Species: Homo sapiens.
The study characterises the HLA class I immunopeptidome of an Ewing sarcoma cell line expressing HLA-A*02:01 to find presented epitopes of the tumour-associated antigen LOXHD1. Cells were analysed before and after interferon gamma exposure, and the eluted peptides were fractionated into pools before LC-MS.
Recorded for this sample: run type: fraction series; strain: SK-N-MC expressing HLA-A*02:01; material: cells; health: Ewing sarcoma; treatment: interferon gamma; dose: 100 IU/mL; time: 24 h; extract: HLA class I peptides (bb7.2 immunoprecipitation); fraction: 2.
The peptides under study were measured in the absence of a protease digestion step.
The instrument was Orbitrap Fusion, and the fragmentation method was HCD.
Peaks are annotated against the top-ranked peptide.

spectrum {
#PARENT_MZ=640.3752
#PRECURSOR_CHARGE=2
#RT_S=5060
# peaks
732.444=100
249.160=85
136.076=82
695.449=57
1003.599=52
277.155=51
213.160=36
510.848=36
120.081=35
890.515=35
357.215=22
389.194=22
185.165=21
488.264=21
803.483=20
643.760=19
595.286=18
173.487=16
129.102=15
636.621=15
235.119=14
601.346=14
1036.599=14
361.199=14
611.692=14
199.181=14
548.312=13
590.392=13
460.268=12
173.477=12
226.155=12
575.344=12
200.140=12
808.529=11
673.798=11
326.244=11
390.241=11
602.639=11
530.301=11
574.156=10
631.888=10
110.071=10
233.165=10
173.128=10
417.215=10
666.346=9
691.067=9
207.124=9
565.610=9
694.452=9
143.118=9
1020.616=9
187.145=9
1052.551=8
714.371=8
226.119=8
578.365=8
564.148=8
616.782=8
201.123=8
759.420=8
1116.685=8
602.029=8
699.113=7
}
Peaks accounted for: y5 at 578.365; y7 at 732.444; y8 at 803.483; y9 at 890.515; y10 at 1003.599; y11 at 1116.685; b2 at 277.155; b3 at 390.241; b5 at 548.312; y3-H2O at 326.244; b5-H2O at 530.301; a2 at 249.160; internal-LS-CO at 173.128; internal-VL-CO at 185.165; internal-LS at 201.123; internal-PH-CO at 207.124; internal-VL at 213.160; internal-APG at 226.119; internal-PH at 235.119; internal-PGPH at 389.194; internal-PGPHV at 488.264; internal-PGPHVL at 601.346; immonium H at 110.071; immonium Y at 136.076
Suggested sequence: YLLSAPGPHVLL - near certain, 99%
PTMs: none; Formula: C62H98N14O15; Monoisotopic mass: 1278.7336 Da; Precursor mass error: +1.7 ppm; Explained intensity: 54%; Bond coverage: 6 of 11; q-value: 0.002; Neutral mass: 1278.736 Da; Residues whose order the peaks leave open: P6-G7, P8-L12